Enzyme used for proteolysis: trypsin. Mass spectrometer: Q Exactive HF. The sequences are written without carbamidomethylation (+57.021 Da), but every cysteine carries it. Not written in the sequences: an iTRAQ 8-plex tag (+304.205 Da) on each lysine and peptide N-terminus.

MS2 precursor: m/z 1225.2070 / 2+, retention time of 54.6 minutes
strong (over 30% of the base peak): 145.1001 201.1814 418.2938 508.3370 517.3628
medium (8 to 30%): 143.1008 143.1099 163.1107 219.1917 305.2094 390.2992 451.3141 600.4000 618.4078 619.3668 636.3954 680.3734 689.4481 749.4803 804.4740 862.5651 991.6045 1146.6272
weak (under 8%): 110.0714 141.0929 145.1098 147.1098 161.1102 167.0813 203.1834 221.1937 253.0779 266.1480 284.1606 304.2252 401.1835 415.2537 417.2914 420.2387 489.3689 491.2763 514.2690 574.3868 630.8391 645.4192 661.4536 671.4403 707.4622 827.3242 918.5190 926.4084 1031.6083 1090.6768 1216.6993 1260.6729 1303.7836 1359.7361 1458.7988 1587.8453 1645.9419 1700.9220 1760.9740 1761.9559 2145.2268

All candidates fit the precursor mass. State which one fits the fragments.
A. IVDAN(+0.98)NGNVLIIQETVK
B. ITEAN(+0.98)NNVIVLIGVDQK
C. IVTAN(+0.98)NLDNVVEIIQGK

C, that is, IVTAN(+0.98)NLDNVVEIIQGK. The counts of b and y ions that match are 3 for A, 2 for B and 23 for C.

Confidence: very high
Ions assigned: cleaved tag (305.2094); a1 (390.2992); b1 (418.2938); y1 (451.3141); a2 (489.3689); y2 (508.3370); b2 (517.3628); b3-H2O (600.4000); b3 (618.4078); y3-NH3 (619.3668); y3 (636.3954); a4 (661.4536); b4-H2O (671.4403); b4 (689.4481); y4 (749.4803); b5 (804.4740); y5 (862.5651); b6 (918.5190); y6 (991.6045); b7 (1031.6083); y7 (1090.6768); b8 (1146.6272); precursor-NH3^2 (1216.6993); b9 (1260.6729); y9 (1303.7836); b10 (1359.7361); b11 (1458.7988); b12 (1587.8453); y12 (1645.9419); b13 (1700.9220); y13 (1760.9740)